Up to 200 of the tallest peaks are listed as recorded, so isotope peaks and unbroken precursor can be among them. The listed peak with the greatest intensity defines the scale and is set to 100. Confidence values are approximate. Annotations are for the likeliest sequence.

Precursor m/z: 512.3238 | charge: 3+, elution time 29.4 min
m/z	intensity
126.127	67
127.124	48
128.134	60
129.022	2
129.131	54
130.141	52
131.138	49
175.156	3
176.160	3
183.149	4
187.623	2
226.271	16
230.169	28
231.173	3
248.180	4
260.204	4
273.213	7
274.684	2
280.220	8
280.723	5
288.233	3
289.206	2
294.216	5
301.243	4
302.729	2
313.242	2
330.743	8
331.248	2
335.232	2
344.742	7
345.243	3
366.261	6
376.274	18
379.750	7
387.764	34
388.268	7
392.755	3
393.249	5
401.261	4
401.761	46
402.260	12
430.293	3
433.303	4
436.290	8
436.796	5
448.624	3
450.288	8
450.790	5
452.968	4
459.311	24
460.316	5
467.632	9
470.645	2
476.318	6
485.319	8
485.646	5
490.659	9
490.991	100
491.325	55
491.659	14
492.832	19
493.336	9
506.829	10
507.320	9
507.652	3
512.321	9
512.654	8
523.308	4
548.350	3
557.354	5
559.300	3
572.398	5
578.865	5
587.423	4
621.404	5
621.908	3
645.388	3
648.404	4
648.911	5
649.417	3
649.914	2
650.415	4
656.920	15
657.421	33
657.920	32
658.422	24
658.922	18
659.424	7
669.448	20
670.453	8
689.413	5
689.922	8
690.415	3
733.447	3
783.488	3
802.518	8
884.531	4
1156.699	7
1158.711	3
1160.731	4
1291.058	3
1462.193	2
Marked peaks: 376.274 y1 | 523.308 y2 | 733.447 y4 | 587.423 b1 | 294.216 b1 2+ | 344.742 b2 2+ | 802.518 b3 | 401.761 b3 2+ | 450.288 b4 2+ | 506.829 b5 2+ | 459.311 y2-CH4SO | 572.398 y3-CH4SO | 669.448 y4-CH4SO | 783.488 y5-CH4SO | 392.755 b3-H2O 2+ | 393.249 b3-NH3 2+ | 490.991 precursor-CH4SO 3+ | 512.321 precursor 3+ | 230.169 whole tag | 126.127 reporter ion | 127.124 reporter ion | 128.134 reporter ion | 129.131 reporter ion | 130.141 reporter ion | 131.138 reporter ion | 231.173 whole tag iso1 | 345.243 b2 2+ iso1 | 402.260 b3 2+ iso1 | 450.790 b4 2+ iso1 | 460.316 y2-CH4SO iso1 | 491.325 precursor-CH4SO 3+ iso1 | 491.659 precursor-CH4SO 3+ iso2 | 512.654 precursor 3+ iso1 | 670.453 y4-CH4SO iso1
Interpretation: [+229.1629]-K[+229.1629]TNPLM[+15.9949]K[+229.1629] (prob. 0.99)
Modifications: a TMT 6/10/11-plex tag on the N-terminus, a TMT 6/10/11-plex tag on K1, oxidation on M6 and a TMT 6/10/11-plex tag on K7
Chemical formula: C60[13C]12H126N13[15N]3O17S
Calculated mass: 1533.9521 Da
Error: -1.7 ppm
Cleavages seen: 6 of 6
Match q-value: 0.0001
Order not shown by the fragments: none

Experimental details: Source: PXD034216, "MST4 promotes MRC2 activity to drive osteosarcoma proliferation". The origin of the sample is Homo sapiens. The sample: strain: SaOS-2; material: osteosarcoma cells; tmt mix: MST4 overexpression and empty vector control, three replicates each. Proteolytic enzyme: trypsin. The peptide ions were fragmented by HCD; the mass spectrometer was Orbitrap Fusion.